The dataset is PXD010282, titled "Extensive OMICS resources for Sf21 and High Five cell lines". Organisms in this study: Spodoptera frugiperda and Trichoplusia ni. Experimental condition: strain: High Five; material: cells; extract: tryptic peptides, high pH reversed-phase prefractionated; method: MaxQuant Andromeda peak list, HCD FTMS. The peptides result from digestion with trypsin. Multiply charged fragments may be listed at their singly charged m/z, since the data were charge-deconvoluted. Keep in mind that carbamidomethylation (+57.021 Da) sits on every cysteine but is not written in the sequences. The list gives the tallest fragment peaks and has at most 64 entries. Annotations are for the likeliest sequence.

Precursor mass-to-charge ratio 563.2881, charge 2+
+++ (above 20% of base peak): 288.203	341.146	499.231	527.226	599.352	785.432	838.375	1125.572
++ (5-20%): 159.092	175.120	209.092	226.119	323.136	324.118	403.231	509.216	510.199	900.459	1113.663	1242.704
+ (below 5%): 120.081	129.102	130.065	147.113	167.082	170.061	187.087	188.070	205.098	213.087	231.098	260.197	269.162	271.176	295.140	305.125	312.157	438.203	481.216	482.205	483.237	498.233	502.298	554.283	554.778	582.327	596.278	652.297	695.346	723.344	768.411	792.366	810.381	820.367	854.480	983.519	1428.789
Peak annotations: 159.092 = imm(W), 175.120 = y1, 209.092 = b2-17, 226.119 = b2, 271.176 = y2-17, 288.203 = y2, 312.157 = int(PVD), 323.136 = b3-18, 324.118 = b3-17, 341.146 = b3, 403.231 = y3, 498.233 = int(DWPV), 499.231 = a4, 502.298 = y4, 509.216 = b4-18, 510.199 = b4-17, 527.226 = b4, 554.283 = prec-18^2, 554.778 = prec-17^2, 582.327 = y5-17, 599.352 = y5, 723.344 = b6, 768.411 = y6-17, 785.432 = y6, 810.381 = a7, 820.367 = b7-18, 838.375 = b7, 900.459 = y7, 1125.572 = prec
Best hit: KN[Ammonia-loss]DWPVDIR, 75% or something unlisted, 25%